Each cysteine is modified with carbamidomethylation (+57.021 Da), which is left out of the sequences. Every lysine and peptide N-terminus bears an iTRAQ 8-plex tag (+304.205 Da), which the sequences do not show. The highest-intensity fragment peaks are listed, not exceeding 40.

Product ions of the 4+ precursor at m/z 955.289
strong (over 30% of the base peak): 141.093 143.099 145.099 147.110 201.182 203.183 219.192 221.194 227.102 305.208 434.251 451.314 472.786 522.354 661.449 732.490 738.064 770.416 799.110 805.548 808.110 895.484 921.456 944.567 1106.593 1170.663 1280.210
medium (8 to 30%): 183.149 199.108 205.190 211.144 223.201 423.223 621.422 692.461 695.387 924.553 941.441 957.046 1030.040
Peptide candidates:
#1 EWSVDIHGEKPPVEPIILPEPDAPKL, 90%
Modified residues: only the fixed ones | Formula: C156[13C]21H281N40[15N]3O49 | Matched intensity: 49% | Backbone bonds with an ion: 10 of 25 | From protein: Sphingomyelin phosphodiesterase (C7M84_010763, A0A423T323) | Residues: 168-193 | Species: Penaeus vannamei
Marked peaks:
  1170.66 y_8
  661.45 y_3
  434.25 b_1
  770.42 b_15 3+
  944.57 y_6
  472.79 y_6 2+
  808.11 b_16 3+
  895.48 b_10 2+
  921.46 b_5
  738.06 b_14 3+
  1106.59 b_14 2+
  227.10 internal-EP
  732.49 y_4
  211.14 internal-PI
  199.11 internal-EP-CO
  183.15 internal-PI-CO
  423.22 internal-PPVE

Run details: Taxon: Penaeus vannamei. Conditions of this sample: material: hepatopancreas; treatment: white spot syndrome virus infection; time: 12 h post infection. Proteolytic enzyme: trypsin. The mass spectrometer was Q Exactive HF.